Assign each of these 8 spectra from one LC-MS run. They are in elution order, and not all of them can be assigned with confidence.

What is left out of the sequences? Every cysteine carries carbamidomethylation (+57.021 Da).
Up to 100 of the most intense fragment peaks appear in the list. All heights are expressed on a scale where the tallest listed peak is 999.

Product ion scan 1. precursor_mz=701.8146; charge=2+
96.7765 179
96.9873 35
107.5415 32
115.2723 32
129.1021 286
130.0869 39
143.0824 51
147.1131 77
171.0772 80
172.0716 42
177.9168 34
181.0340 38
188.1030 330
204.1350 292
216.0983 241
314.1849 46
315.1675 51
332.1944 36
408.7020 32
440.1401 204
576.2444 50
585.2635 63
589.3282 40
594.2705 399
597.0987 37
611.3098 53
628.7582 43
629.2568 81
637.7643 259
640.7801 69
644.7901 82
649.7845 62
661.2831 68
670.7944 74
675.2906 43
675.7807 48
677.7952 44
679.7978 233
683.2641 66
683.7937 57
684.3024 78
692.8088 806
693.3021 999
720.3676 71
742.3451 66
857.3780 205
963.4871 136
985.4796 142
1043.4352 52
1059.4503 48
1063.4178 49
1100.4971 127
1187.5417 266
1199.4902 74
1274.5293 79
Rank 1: NTSDKDMSGLQGK and a sodium ion in place of a proton (+21.982 Da), position not fixed by the fragments (confidence 0.90)
Species: Escherichia coli
What each peak is: y1-18 at 129.1021, y1-17 at 130.0869, y1 at 147.1131, a2 at 188.1030, y2 at 204.1350, b2 at 216.0983, y3-18 at 314.1849, y3-17 at 315.1675, y3 at 332.1944, y11-18^2+ at 585.2635, y6 at 589.3282, y11^2+ at 594.2705, b12^2+ at 628.7582, y12^2+ at 644.7901, b6 at 683.2641, p-18^2+ at 692.8088, p-17^2+ at 693.3021, y7 at 720.3676, y8 at 857.3780, y9 at 985.4796, y10 at 1100.4971, y11 at 1187.5417, b11 at 1199.4902

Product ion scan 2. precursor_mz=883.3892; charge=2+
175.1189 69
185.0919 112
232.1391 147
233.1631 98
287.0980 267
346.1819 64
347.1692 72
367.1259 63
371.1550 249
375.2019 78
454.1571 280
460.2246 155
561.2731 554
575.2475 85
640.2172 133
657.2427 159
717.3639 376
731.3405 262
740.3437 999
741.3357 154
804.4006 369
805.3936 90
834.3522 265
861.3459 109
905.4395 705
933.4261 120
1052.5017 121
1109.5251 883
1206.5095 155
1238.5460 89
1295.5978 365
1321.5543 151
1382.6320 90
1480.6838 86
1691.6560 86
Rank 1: N(+0.98)GNPSGEGFTSGVTNNGR (confidence 0.70); else NGN(+0.98)PSGEGFTSGVTNNGR (confidence 0.20)
The site of the modification is ambiguous.
Species: Escherichia coli
What each peak is for the first candidate: y1 at 175.1189, int. PS at 185.0919, y2 at 232.1391, b3 at 287.0980, y3 at 346.1819, b4-17 at 367.1259, int. PSGE at 371.1550, b5-17 at 454.1571, y4 at 460.2246, y5 at 561.2731, int. PSGEGF at 575.2475, b7-17 at 640.2172, b7 at 657.2427, y7 at 717.3639, y15-18^2+ at 731.3405, y15^2+ at 740.3437, y8 at 804.4006, b9 at 861.3459, y9 at 905.4395, y10 at 1052.5017, y11 at 1109.5251, y13 at 1295.5978, y14 at 1382.6320

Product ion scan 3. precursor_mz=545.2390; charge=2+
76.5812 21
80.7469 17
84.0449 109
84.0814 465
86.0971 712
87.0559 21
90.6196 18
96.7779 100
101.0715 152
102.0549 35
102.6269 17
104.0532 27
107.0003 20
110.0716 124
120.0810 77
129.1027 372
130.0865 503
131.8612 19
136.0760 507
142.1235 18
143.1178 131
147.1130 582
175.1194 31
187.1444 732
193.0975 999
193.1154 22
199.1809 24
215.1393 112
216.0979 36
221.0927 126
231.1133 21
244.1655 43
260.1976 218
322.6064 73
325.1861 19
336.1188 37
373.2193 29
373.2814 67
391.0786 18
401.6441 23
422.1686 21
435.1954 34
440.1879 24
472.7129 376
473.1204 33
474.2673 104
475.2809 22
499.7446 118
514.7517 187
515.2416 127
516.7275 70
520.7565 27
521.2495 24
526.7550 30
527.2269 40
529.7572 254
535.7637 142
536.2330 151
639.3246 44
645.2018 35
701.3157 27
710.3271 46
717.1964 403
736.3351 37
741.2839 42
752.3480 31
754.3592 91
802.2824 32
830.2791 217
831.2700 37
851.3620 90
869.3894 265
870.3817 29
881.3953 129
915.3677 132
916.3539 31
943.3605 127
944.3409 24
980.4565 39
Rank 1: GYDDEDILK + a sodium ion in place of a proton (+21.982 Da) (site open) (confidence 0.90)
Species: Escherichia coli
What each peak is: Imm-E-18 at 84.0449, Imm-K-17 at 84.0814, Imm-L/I at 86.0971, Imm-E at 102.0549, y1-18 at 129.1027, y1-17 at 130.0865, Imm-Y at 136.0760, y1 at 147.1130, a2 at 193.0975, b2 at 221.0927, y2 at 260.1976, b3 at 336.1188, y3 at 373.2814, y7^2+ at 435.1954, b4 at 473.1204, y8^2+ at 516.7275, p-18^2+ at 536.2330, b6 at 717.1964, y6 at 754.3592, a7 at 802.2824, b7 at 830.2791, y7-18 at 851.3620, y7 at 869.3894, a8 at 915.3677, b8 at 943.3605

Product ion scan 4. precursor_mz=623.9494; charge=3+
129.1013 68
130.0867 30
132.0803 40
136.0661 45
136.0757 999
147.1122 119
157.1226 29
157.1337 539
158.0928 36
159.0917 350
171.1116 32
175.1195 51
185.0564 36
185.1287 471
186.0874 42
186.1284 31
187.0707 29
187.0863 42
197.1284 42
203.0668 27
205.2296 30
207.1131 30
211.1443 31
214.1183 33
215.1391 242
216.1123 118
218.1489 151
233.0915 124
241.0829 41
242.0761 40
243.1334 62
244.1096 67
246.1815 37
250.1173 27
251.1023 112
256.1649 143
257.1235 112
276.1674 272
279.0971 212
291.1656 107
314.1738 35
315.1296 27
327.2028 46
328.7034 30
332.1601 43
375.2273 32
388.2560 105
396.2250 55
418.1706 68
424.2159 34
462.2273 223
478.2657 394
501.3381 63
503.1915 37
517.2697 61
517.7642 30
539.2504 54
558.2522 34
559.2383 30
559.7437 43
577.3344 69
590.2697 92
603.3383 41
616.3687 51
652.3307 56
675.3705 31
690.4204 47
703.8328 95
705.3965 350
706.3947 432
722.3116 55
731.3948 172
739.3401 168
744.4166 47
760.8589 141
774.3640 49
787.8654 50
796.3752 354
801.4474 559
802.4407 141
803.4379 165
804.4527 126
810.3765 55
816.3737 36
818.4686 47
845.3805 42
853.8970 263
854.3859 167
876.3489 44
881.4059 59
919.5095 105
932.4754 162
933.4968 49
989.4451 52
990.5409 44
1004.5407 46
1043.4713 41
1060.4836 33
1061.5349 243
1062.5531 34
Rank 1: no confident match

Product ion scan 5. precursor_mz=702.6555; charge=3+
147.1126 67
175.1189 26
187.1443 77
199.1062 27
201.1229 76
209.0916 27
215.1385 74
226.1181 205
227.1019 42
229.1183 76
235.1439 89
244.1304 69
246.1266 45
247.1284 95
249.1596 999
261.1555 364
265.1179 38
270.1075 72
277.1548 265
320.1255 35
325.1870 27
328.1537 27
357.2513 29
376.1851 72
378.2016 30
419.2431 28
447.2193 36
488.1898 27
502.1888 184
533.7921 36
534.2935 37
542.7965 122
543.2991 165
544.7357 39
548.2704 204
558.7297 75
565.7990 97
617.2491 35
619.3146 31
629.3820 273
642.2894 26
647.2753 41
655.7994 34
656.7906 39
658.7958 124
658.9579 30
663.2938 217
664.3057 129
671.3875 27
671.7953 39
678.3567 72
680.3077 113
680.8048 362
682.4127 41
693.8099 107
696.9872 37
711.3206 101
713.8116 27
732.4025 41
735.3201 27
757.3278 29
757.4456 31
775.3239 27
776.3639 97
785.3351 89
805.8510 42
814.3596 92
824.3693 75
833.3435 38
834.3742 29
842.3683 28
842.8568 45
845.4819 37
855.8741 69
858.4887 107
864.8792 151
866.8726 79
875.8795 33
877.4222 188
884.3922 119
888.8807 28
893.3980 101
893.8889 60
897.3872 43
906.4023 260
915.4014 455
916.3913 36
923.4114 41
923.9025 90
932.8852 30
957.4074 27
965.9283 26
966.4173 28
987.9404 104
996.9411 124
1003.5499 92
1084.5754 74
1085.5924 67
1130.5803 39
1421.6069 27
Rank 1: LYTTNADGELITIDTADNK plus a calcium ion in place of two protons (+37.947 Da), site not determined (confidence 0.90)
Species: Escherichia coli
What each peak is: y1 at 147.1126, int. IT-28 at 187.1443, int. ID-28 at 201.1229, int. IT at 215.1385, int. ID at 229.1183, y2-17 at 244.1304, a2 at 249.1596, y2 at 261.1555, int. YT at 265.1179, b2 at 277.1548, y3 at 376.1851, b3 at 378.2016, y4 at 447.2193, y10-18^2+ at 543.2991, y5 at 548.2704, y12-17^2+ at 655.7994, y6 at 663.2938, y12^2+ at 664.3057, p-17^3+ at 696.9872, y14^2+ at 757.3278, y15-17^2+ at 805.8510, y15^2+ at 814.3596, y16-18^2+ at 855.8741, y16^2+ at 864.8792, y8 at 877.4222, y17-18^2+ at 906.4023, y17^2+ at 915.4014, y18-18^2+ at 987.9404, y18^2+ at 996.9411, y10-18 at 1085.5924

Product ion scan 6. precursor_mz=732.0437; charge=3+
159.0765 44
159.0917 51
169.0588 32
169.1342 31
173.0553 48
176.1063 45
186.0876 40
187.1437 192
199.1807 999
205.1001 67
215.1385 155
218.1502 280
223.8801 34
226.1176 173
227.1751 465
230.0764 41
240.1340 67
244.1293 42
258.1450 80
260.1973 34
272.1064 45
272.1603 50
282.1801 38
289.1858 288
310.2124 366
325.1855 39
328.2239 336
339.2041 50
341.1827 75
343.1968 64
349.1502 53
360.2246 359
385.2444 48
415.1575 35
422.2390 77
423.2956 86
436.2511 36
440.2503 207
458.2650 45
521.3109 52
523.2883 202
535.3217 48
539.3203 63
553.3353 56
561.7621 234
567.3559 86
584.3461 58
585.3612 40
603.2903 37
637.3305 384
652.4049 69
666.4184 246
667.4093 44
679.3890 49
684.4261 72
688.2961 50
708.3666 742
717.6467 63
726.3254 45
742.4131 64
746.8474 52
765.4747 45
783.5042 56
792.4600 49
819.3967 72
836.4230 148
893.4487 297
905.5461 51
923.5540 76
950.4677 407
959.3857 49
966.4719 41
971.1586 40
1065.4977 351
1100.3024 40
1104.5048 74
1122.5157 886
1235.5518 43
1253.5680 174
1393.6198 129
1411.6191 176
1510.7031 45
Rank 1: IITIGSVVGTMGN(+0.98)GGQANYAAAK (confidence 0.99)
Formula: C94H156N26O32S | Calculated monoisotopic mass: 2193.1100 Da | Species: Escherichia coli
What each peak is: int. GT at 159.0765, int. GN(+0.98) at 173.0553, int. GQ at 186.0876, int. IT-28 at 187.1437, a2 at 199.1807, int. IT at 215.1385, y2 at 218.1502, int. GSV-18 at 226.1176, b2 at 227.1751, int. GN(+0.98)G at 230.0764, int. IGS-18 at 240.1340, int. GSV at 244.1293, int. IGS at 258.1450, y3-17 at 272.1603, y3 at 289.1858, b3-18 at 310.2124, b3 at 328.2239, y4-17 at 343.1968, int. ANY at 349.1502, y4 at 360.2246, int. ITIG at 385.2444, b4-18 at 423.2956, y5 at 523.2883, y12^2+ at 561.7621, b6-18 at 567.3559, b6 at 585.3612, y6 at 637.3305, b7-18 at 666.4184, b7 at 684.4261, y7 at 708.3666, y16-18^2+ at 746.8474, b8 at 783.5042, y8-17 at 819.3967, y8 at 836.4230, y9 at 893.4487, b10-18 at 923.5540, y10 at 950.4677, y11 at 1065.4977, y12 at 1122.5157, y13 at 1253.5680, y15-18 at 1393.6198, y15 at 1411.6191, y16 at 1510.7031

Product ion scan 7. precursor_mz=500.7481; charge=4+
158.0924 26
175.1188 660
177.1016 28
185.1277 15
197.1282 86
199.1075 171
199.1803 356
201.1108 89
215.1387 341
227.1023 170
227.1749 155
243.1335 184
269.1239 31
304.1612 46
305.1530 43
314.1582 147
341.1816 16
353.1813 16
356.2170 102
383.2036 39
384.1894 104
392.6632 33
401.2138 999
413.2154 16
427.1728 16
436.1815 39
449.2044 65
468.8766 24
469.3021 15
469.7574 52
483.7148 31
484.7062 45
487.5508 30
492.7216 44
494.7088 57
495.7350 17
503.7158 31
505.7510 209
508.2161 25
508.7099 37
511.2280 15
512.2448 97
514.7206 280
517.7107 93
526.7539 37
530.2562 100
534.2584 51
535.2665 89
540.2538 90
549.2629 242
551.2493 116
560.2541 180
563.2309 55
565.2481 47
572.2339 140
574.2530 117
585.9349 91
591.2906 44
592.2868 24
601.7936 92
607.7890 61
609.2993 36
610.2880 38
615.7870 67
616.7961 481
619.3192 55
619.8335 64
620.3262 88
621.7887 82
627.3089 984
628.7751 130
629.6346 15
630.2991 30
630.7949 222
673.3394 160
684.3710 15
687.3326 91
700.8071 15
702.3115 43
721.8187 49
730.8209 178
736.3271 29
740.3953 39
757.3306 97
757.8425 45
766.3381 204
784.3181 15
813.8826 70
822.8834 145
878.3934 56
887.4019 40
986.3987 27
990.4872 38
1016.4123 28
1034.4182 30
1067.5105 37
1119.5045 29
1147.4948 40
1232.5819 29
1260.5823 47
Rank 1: ILELAGFLDSYIPEPER with a calcium ion in place of two protons (+37.947 Da) (unlocalised) (confidence 0.90)
What each peak is: y1-17 at 158.0924, y1 at 175.1188, int. LA at 185.1277, int. PE-28 at 199.1075, a2 at 199.1803, y3^2+ at 201.1108, int. LE-28 at 215.1387, int. PE at 227.1023, b2 at 227.1749, int. LE at 243.1335, y2 at 304.1612, y5-18^2+ at 305.1530, y5^2+ at 314.1582, b3 at 356.2170, y3-18 at 383.2036, y3-17 at 384.1894, y3 at 401.2138, b4 at 469.3021, y4-18 at 512.2448, y4 at 530.2562, y9-18^2+ at 563.2309, y9^2+ at 572.2339, y5-18 at 609.2993, y5-17 at 610.2880, y5 at 627.3089, y10^2+ at 628.7751, y11^2+ at 702.3115, y12-18^2+ at 721.8187, y12^2+ at 730.8209, y6 at 740.3953, y13-18^2+ at 757.3306, y13^2+ at 766.3381, y14-18^2+ at 813.8826, y14^2+ at 822.8834, y15-18^2+ at 878.3934, y15^2+ at 887.4019, y8 at 990.4872, a11 at 1232.5819, b11 at 1260.5823

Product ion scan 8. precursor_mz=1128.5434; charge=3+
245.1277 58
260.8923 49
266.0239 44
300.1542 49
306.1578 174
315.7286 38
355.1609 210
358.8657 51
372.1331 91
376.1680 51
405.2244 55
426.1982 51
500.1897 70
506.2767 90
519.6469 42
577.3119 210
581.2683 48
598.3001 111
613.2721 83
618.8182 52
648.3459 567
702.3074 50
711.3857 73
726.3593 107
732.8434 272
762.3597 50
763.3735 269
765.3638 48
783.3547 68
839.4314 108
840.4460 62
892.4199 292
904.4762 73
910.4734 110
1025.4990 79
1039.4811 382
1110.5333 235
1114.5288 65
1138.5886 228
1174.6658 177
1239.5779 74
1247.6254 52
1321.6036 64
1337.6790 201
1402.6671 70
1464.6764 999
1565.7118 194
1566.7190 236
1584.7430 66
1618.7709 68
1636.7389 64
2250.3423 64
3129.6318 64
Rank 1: GAPNCLLLADLPFMAYATPEQAFEN(+0.98)AATVMR (confidence 0.99)
Formula: C150H231N37O46S3 | Calculated monoisotopic mass: 3382.6036 Da | Species: Escherichia coli
What each peak is: y4-17^2+ at 245.1277, int. LAD at 300.1542, y2 at 306.1578, int. PEQ at 355.1609, int. PNC at 372.1331, int. PFM at 376.1680, y3 at 405.2244, int. PEQA at 426.1982, b5 at 500.1897, y4 at 506.2767, y5 at 577.3119, int. PNCLL at 598.3001, b6 at 613.2721, y6 at 648.3459, int. PEQAFE at 702.3074, int. PNCLLL at 711.3857, b7 at 726.3593, y13^2+ at 732.8434, y7 at 763.3735, y14^2+ at 783.3547, b8 at 839.4314, y8 at 892.4199, b9 at 910.4734, b10 at 1025.4990, y9 at 1039.4811, y10 at 1110.5333, y20-18^2+ at 1114.5288, b11 at 1138.5886, y13 at 1464.6764, y14 at 1565.7118, y14 M+1 at 1566.7190, y15-18 at 1618.7709, y15 at 1636.7389

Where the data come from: The study's record names Escherichia coli and Bacillus subtilis subsp. subtilis 6051-HGW. Benchmark for protein-based stable isotope probing: Escherichia coli and Bacillus subtilis pure cultures were grown to saturation labeling with glucose in which 0 to 10% was replaced by single-carbon labeled 13C2 glucose (eight levels, triplicate cultures). Proteomes were measured to test algorithms estimating 13C content of peptides. Sample conditions: strain: K12; material: cells; medium: M9 minimal medium with glucose; treatment: glucose-2-13C labeling; dose: 0% 13C2 glucose (natural abundance). Digested with trypsin. Which instrument and fragmentation? Q Exactive Plus and HCD.